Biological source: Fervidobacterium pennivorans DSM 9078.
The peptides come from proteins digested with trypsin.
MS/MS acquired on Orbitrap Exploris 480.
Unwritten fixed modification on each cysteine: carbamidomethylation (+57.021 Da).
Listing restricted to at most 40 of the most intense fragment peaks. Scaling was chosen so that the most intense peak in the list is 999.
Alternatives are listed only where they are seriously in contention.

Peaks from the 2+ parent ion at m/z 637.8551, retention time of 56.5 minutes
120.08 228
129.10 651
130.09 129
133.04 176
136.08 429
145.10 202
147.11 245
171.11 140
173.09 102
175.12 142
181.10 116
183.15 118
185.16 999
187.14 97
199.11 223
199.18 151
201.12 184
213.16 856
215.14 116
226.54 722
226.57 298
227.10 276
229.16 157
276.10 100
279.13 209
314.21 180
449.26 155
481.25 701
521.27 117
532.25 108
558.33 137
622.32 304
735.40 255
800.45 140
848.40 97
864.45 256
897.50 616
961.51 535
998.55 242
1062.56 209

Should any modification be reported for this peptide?
Yes, list oxidation on M9.

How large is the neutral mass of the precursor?
1273.696 Da; that is (m/z − 1.00728) times 2.

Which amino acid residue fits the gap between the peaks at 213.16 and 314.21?
Peak-to-peak difference 101.05; matches threonine (T), residue mass 101.05.

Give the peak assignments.
147.11 [y1] | 521.27 [y4] | 622.32 [y5] | 735.40 [y6] | 864.45 [y7] | 961.51 [y8] | 481.25 [y8^2+] | 1062.56 [y9] | 213.16 [b2] | 314.21 [b3] | 129.10 [y1-H2O] | 130.09 [y1-NH3] | 558.33 [y5-CH4SO] | 800.45 [y7-CH4SO] | 897.50 [y8-CH4SO] | 449.26 [y8-CH4SO^2+] | 998.55 [y9-CH4SO] | 185.16 [a2] | 171.11 [int(TP-CO)] | 181.10 [int(TP-H2O)] | 187.14 [int(LT-CO)] | 199.11 [int(TP)] | 201.12 [int(VT)] | 215.14 [int(LT)] | 227.10 [int(PE)]

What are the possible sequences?
IVTPELTNM[Oxidation]LK [very high, 99%]

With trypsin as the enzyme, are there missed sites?
Zero.